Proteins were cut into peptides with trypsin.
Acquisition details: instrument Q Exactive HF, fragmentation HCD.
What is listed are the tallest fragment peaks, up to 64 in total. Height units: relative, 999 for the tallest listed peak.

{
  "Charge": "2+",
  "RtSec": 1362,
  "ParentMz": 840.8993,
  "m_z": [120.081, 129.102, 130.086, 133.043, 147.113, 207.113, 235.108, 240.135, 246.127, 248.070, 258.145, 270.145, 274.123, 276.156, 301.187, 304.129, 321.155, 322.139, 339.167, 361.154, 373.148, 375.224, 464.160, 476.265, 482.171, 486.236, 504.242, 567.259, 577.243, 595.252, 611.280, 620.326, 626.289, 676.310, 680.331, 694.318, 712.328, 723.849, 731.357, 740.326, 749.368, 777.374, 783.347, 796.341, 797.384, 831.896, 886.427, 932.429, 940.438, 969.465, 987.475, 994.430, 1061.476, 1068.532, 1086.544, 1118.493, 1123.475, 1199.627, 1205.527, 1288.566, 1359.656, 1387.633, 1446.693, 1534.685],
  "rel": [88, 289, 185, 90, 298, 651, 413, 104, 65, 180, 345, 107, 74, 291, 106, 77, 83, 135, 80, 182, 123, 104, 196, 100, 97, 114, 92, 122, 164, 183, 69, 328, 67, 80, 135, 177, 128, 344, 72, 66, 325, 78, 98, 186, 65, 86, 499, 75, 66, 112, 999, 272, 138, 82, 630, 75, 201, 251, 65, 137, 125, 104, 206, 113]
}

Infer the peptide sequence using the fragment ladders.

The uncharged mass of the precursor at m/z 840.8993 (2+) is 1679.784 Da.

y series, C-terminal residue first, counted from water plus a proton (19.018):
y1 147.113: +128.095 = K
y2 276.156: +129.043 = E
y3 375.224: +99.068 = V
y(n) 620.326: +245.102 = possibly M + N
y(n) 749.368: +129.042 = E
y(n) 886.427: +137.059 = H
y(n) 987.475: +101.048 = T
y(n) 1086.544: +99.069 = V
y(n) 1199.627: +113.083 = L/I
y(n) 1359.656: +160.029 = C(+57.02)
y(n) 1446.693: +87.037 = S
MH+ minus the last y ion: 234.10 = possibly A + Y, or F + S, or H + P

The b ladder begins at 1.007 (a proton) and is read from the N-terminus:
b2 235.108: +234.101 = possibly A + Y, or F + S, or H + P
b3 322.139: +87.031 = S
b4 482.171: +160.032 = C(+57.02)
b5 595.252: +113.081 = L/I
b6 694.318: +99.066 = V
b8 932.429: +238.111 = possibly H + T
b9 1061.476: +129.047 = E
b10 1118.493: +57.017 = G
b11 1205.527: +87.034 = S
b(n) 1534.685: +329.158 = a gap, left open
From the final b ion to the full peptide (MH+, water subtracted): 128.10 = K

Joining the ladders at b 1205.527 and y 375.224: 101.05 = T

Together the steps give {234.101}SC(cam)LVTHEGSTVEK, with each open stretch written as its mass. L is written for L/I.

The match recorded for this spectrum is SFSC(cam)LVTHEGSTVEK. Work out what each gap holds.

SF accounts for the 234.101 gap (calc. 234.100).
Its calculated mass is 1679.782 Da, and the precursor gives 1679.784.

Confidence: 99%
Fragment matches:
120.081,immonium F
129.102,y1-H2O+
130.086,y1-NH3+
133.043,immonium C(cam)
147.113,y1+
207.113,a2+
235.108,b2+
246.127,int(C(cam)L-CO)
248.070,int(SC(cam))
258.145,y2-H2O+
274.123,int(C(cam)L)
276.156,y2+
304.129,b3-H2O+
322.139,b3+
361.154,int(SC(cam)L)
375.224,y3+
464.160,b4-H2O+
482.171,b4+
567.259,a5+
577.243,b5-H2O+
595.252,b5+
620.326,y6+
676.310,b6-H2O+
680.331,y12++
694.318,b6+
723.849,y13++
731.357,y7-H2O+
749.368,y7+
797.384,y14++
831.896,precursor-H2O++
886.427,y8+
932.429,b8+
969.465,y9-H2O+
987.475,y9+
1061.476,b9+
1068.532,y10-H2O+
1086.544,y10+
1118.493,b10+
1199.627,y11+
1205.527,b11+
1288.566,b12-H2O+
1359.656,y12+
1387.633,b13-H2O+
1446.693,y13+
1534.685,b14+